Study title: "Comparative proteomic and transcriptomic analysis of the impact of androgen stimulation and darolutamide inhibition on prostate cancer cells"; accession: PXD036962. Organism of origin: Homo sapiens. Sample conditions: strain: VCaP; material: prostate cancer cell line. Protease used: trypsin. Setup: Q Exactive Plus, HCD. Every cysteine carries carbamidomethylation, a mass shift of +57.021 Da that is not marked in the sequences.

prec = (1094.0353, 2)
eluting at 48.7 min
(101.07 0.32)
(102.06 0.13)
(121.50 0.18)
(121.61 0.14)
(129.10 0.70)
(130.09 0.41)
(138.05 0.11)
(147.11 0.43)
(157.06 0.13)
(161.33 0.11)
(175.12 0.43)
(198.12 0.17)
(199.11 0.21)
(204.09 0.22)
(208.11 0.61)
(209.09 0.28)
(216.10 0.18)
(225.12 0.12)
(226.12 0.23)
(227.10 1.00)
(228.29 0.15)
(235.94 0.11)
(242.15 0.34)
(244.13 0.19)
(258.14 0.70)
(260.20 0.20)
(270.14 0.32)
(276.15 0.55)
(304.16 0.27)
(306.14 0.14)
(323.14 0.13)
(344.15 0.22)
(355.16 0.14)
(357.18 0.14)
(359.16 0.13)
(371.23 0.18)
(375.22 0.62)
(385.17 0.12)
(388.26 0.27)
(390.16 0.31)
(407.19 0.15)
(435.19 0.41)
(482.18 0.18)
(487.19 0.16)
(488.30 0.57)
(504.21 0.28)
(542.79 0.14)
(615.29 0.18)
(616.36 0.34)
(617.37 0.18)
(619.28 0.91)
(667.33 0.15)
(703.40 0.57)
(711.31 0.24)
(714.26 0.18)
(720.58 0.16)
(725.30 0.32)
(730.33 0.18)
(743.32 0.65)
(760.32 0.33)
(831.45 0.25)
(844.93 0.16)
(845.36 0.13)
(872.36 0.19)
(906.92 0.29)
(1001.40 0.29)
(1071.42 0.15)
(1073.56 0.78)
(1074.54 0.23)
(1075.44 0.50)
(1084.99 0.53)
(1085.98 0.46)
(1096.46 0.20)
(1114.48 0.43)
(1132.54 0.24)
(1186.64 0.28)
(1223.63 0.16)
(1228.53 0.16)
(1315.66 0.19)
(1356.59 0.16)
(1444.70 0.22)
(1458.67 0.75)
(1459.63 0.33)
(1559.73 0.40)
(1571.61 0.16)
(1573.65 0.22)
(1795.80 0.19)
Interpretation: (fo)-QLDDKDEEINQQSQLVEK (high, 85%); else none of these (very low, 15%)
Modifications: formylation on the N-terminus; Theoretical neutral mass: 2186.0339 Da; Intensity explained: 46%; Bonds covered: 16 of 17; Protein match: Kinesin-1 heavy chain (KIF5B, P33176); Residues: 431-448; Species: Homo sapiens; Neutral mass: 2186.056 Da
Fragment matches:
101.07	immonium Q
102.06	immonium E
129.10	y1-H2O
130.09	y1-NH3
147.11	y1
157.06	b1
242.15	a2
258.14	y2-H2O
270.14	b2
276.15	y2
344.15	QQS internal
357.18	a3
359.16	DDK internal
375.22	y3
385.17	b3
482.18	b4-H2O
488.30	y4
616.36	y5
703.40	y6
725.30	b6-H2O
743.32	b6
831.45	y7
872.36	b7
906.92	b15++
1001.40	b8
1073.56	y9
1096.46	b9-H2O
1114.48	b9
1186.64	y10
1228.53	b10
1356.59	b11
1444.70	y12
1559.73	y13
1795.80	b15-NH3